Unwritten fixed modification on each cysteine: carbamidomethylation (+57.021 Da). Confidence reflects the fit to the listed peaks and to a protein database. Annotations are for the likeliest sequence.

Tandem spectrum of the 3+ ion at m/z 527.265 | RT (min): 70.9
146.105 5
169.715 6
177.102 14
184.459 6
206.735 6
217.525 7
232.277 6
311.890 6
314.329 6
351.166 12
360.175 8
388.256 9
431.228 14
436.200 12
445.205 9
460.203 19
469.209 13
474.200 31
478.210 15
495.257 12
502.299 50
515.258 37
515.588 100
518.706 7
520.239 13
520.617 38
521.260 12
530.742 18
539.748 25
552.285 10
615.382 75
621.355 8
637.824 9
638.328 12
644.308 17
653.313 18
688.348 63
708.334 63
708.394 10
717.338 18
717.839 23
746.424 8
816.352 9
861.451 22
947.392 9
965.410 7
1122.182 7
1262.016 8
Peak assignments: 388.256 [y3] | 502.299 [y4] | 615.382 [y5] | 746.424 [y6] | 861.451 [y7] | 431.228 [y7++] | 495.257 [y8++] | 637.824 [y11++] | 688.348 [y12++] | 520.239 [b5] | 965.410 [b9] | 816.352 [b8-H2O] | 947.392 [b9-H2O] | 177.102 [a2] | 521.260 [precursor-H2O+++] | 474.200 [internal DMLN] | 638.328 [y11++ iso1]
Candidate peptides: {"GFTDVAQDMLNIQK": "very strong"}
PTMs: none
Molecular formula: C68H110N18O23S
Calculated monoisotopic mass: 1578.7712 Da
Cleavages seen: 9 of 13
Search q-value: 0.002
Measured neutral mass: 1578.773 Da

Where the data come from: The sample under study is from Salmonella enterica subsp. enterica serovar Typhimurium str. LT2. Conditions of this sample: strain: LT2; treatment: DSSO cross-linker. The peptides come from proteins digested with trypsin. Recorded with CID fragmentation (instrument: Orbitrap Fusion Lumos).